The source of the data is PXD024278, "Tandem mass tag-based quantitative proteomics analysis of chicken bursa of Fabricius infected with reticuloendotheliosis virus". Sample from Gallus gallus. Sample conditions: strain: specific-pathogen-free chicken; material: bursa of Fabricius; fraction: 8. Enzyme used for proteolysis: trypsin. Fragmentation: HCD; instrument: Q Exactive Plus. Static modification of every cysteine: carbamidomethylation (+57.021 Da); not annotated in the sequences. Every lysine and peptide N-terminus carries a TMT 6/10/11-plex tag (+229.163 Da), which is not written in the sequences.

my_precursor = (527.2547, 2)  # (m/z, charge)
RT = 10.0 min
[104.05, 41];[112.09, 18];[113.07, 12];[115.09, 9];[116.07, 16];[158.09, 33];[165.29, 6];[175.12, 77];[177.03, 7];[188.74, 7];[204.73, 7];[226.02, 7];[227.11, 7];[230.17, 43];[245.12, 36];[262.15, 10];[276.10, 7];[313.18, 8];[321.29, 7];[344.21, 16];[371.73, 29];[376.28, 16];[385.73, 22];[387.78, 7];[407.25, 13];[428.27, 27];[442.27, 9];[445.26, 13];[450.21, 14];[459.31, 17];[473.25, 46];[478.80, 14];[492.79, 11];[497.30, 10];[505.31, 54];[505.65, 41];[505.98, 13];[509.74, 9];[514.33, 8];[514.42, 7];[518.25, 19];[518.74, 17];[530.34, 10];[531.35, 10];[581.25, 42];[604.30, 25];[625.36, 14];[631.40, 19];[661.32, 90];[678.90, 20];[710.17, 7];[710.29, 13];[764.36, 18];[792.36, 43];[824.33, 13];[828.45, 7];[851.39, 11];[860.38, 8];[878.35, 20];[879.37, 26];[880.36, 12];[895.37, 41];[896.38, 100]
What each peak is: 175.12 [y1 +R], 262.15 [y2 +S], 450.21 [y4 +GM], 581.25 [y5 +M], 710.29 [y6 +E], 344.21 [b1 +N], 473.25 [b2 +E], 604.30 [b3 +M], 661.32 [b4 +G], 792.36 [b5 +M], 879.37 [b6 +S], 158.09 [y1-NH3], 245.12 [y2-NH3], 445.26 [a2], 764.36 [a5], 851.39 [a6], 518.25 [prec-H2O++], 518.74 [prec-NH3++], 104.05 [M immonium], 112.09 [R-NH3 immonium], 230.17 [tag ion]
Potential peptides:
  NEMGMSR (prob. 0.99)
Formula: C38[13C]4H73N12[15N]O14S2
Calculated mass: 1052.4946 Da
Mass error: +0.2 ppm
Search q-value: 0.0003
Source protein: Heterogeneous nuclear ribonucleoprotein M (HNRNPM, A0A8V1AIA0)
Organism: Gallus gallus